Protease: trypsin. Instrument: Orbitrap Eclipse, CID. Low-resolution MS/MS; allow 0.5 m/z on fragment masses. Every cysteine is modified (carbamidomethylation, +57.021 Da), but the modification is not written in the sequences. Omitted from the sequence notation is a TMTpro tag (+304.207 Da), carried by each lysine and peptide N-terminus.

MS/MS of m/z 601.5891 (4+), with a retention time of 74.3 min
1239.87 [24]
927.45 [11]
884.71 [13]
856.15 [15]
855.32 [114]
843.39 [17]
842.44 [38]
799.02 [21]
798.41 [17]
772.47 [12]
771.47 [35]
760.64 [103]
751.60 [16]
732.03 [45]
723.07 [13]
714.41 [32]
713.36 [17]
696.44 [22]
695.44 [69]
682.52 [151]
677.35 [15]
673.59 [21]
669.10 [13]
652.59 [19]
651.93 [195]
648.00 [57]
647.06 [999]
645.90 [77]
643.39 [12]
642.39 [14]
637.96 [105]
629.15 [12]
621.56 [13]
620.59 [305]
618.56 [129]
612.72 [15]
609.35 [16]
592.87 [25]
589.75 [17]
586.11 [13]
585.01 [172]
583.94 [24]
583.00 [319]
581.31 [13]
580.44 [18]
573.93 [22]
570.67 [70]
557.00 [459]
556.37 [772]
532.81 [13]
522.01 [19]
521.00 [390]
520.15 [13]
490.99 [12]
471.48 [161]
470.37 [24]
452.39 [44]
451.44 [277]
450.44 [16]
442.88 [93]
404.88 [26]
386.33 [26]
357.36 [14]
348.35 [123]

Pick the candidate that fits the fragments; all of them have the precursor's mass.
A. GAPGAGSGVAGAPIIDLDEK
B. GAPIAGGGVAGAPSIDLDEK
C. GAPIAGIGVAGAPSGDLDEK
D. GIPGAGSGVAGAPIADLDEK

Final answer: C, GAPIAGIGVAGAPSGDLDEK. b and y ions matched to peaks: 7 for A, 9 for B, 17 for C and 8 for D.

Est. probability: 99%
Matched peaks: {"y1+": 451.44, "y3+": 695.44, "y3++": 348.35, "y4++": 404.88, "y8++": 583.00, "y9++": 618.56, "y10++": 647.06, "y11++": 682.52, "y13++": 760.64, "b5+": 714.41, "b6+": 771.47, "b7++": 442.88, "b8++": 471.48, "b9++": 521.00, "b10++": 556.37, "b11++": 585.01, "b12+": 1239.87, "b12++": 620.59, "b17++": 855.32, "y10-H2O++": 637.96, "y11-H2O++": 673.59, "y1+ isotope": 452.39, "b6+ isotope": 772.47}